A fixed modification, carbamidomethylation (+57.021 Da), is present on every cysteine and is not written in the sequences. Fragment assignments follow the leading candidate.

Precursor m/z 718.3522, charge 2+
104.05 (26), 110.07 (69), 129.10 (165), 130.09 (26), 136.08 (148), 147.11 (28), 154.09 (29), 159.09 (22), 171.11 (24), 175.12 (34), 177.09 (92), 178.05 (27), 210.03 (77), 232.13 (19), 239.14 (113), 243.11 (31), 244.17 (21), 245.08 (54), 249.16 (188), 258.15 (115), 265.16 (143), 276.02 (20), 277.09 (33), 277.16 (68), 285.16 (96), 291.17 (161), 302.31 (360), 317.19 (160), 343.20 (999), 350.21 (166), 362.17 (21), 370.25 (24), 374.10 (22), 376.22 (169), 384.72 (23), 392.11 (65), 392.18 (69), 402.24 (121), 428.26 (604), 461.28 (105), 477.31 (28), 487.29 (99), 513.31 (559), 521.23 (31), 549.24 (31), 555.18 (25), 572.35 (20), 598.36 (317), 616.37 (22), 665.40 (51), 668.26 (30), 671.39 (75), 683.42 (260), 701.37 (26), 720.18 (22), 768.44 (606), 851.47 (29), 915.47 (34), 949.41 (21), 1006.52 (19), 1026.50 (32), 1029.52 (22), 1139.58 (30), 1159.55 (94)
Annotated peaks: y1 +R (175.12); y6 (671.39); y7 +P (768.44); y7²⁺ (384.72); y8 +M(+15.99) (915.47); y10 +DE (1159.55); b2 +LY (277.16); b3 +D (392.18); b4 +E (521.23); b5 +M(+15.99) (668.26); b8 +PPS (949.41); y8-CH4SO (851.47); a2 (249.16); int(DEM(+15.99)-H2O) (374.10); int(DEM(+15.99)) (392.11); int(YDEM(+15.99)) (555.18); immonium M (104.05); immonium Y (136.08)
Hits:
1. LYDEM(+15.99)PPSALQR | 0.99
Formula: C62H98N16O21S
Calculated mass: 1434.6813 Da
Precursor mass error: +5.9 ppm
Share of listed intensity explained: 22%
Bond coverage: 7 of 11
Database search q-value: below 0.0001
Protein: Plakophilin-3 (PKP3, Q08DQ0)
Protein's organism: Bos taurus

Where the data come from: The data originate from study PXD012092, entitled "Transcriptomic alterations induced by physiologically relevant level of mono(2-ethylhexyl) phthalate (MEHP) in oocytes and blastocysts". Sample organism: Bos taurus. Sample details: material: in vitro matured oocytes (pool of 200). The sample was digested using trypsin. Instrument used: Q Exactive.